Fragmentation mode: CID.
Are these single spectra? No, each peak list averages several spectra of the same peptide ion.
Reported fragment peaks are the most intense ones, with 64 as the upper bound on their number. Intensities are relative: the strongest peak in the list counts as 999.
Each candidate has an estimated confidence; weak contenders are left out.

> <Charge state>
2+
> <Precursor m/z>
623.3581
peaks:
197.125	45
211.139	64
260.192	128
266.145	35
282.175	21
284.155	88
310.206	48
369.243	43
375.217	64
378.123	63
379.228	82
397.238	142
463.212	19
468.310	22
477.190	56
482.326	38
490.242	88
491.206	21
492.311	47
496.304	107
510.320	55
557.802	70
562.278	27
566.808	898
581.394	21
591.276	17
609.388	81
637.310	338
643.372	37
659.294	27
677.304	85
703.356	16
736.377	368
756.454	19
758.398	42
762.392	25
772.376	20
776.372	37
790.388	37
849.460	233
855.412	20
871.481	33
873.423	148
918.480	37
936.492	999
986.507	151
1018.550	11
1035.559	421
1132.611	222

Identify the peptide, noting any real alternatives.
IPVSLVFDDIK - firm, 99%

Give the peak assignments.
internal-PV: 197.125
b(2): 211.139
y(2): 260.192
internal-PVS-H2O: 266.145
internal-PVS: 284.155
b(3): 310.206
a(4): 369.243
y(3): 375.217
internal-FDD: 378.123
b(4)-H2O: 379.228
b(4): 397.238
internal-VFDD: 477.190
a(5): 482.326
y(4): 490.242
internal-FDDI: 491.206
b(5)-H2O: 492.311
internal-PVSLV: 496.304
b(5): 510.320
y(10)-H2O 2+: 557.802
y(10) 2+: 566.808
a(6): 581.394
b(6): 609.388
y(5): 637.310
internal-PVSLVF: 643.372
y(6): 736.377
b(7): 756.454
y(7): 849.460
b(8): 871.481
y(8)-H2O: 918.480
y(8): 936.492
b(9): 986.507
y(9): 1035.559
y(10): 1132.611

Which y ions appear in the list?
y2, y3, y4, y5, y6, y7, y8, y9 and y10.

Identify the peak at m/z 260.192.
The peak at m/z 260.192 is y(2): the last 2 residues (IK), charge 1+.